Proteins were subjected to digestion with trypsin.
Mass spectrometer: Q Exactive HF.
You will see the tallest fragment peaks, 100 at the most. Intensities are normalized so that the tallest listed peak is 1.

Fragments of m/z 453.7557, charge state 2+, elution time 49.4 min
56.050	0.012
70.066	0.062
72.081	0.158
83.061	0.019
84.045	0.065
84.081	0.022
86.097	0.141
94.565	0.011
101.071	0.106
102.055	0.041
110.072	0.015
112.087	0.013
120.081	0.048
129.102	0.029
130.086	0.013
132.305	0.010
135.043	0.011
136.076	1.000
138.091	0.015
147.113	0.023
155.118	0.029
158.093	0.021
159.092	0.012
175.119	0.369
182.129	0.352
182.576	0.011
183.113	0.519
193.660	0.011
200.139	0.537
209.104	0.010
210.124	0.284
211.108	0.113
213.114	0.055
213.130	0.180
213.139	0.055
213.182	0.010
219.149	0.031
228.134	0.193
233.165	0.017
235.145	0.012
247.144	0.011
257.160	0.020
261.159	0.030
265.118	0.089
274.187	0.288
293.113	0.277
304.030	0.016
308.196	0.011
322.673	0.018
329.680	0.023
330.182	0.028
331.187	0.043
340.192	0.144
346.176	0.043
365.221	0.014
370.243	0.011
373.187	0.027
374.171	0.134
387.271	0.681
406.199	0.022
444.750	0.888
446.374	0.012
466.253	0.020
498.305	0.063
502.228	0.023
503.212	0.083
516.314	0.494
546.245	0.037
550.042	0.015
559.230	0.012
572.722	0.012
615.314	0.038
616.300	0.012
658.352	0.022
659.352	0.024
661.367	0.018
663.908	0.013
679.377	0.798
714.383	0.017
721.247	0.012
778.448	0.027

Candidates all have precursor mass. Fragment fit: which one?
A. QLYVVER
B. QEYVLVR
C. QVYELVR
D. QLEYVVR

Answer: C
Matched b and y ions per candidate: 2 for A, 4 for B, 8 for C and 3 for D.

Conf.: confident, 99%
Explained peaks:
mz,ion
72.081,imm(V)
84.045,imm(E-H2O)
86.097,imm(L/I)
101.071,a1
102.055,imm(E)
112.087,imm(R-NH3)
136.076,imm(Y)
158.093,y1-NH3
175.119,y1
200.139,a2
210.124,b2-H2O
211.108,b2-NH3
228.134,b2
257.160,y2-NH3
265.118,int. YE-CO
274.187,y2
293.113,int. YE
331.187,y5-H2O++
340.192,y5++
370.243,y3-NH3
373.187,b3-H2O
374.171,b3-NH3
387.271,y3
406.199,int. YEL
444.750,precursor-H2O++
498.305,y4-H2O
502.228,b4-H2O
503.212,b4-NH3
516.314,y4
615.314,b5-H2O
616.300,b5-NH3
661.367,y5-H2O
679.377,y5
714.383,b6-H2O
778.448,y6